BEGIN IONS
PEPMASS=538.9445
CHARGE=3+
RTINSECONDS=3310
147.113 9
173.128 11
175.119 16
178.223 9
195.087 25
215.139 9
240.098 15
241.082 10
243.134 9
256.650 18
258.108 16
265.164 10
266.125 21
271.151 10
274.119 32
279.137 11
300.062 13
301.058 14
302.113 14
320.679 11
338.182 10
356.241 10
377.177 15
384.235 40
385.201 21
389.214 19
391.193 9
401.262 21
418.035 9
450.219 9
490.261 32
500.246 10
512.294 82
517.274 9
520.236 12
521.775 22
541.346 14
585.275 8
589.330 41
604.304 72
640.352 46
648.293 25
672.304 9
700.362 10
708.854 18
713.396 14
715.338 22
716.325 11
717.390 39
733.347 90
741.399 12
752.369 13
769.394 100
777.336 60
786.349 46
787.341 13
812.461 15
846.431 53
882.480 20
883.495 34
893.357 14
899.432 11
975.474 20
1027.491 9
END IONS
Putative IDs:
1. RNLQQELESQNQK (confidence 99%)
Monoisotopic mass: 1613.8121 Da
Mass error: -0.3 ppm
Explained intensity: 52%
Backbone bonds with an ion: 10 of 12
Precursor neutral mass: 1613.812 Da
Order not fixed by the main ion series: R1-N2, N11-Q12
Peak annotations:
y1 147.113
internal-EL-CO 215.139
internal-QE-H2O 240.098
internal-EL 243.134
b4(2+) 256.650
internal-QE 258.108
b2 271.151
b5(2+) 320.679
a3 356.241
b3 384.235
b6(2+) 385.201
y3 389.214
y4-NH3 500.246
b4 512.294
y4 517.274
y5 604.304
b5 640.352
y6-H2O 715.338
y6-NH3 716.325
y6 733.347
a6 741.399
b6-NH3 752.369
b6 769.394
y7 846.431
b7 882.480
y8 975.474
Likely interfering peptide: DWEQESER, charge 2, m/z 539.73; its peaks: y1 175.119, b2 302.113, y3 391.193, y4 520.236, y5 648.293, y6 777.336

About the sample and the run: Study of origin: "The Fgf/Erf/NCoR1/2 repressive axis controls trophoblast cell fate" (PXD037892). Material from Mus musculus was analysed. Conditions of this sample: strain: TSGFP trophoblast stem cell line; material: trophoblast stem cells; genotype: Tbl1x-3xFlag overexpression; treatment: PD0325901; dose: 3 µM; extract: anti-FLAG co-immunoprecipitation of nuclear extract, on-bead digest; method: Orbitrap Fusion Lumos. Proteolytic enzyme: trypsin. Fragmentation method: HCD.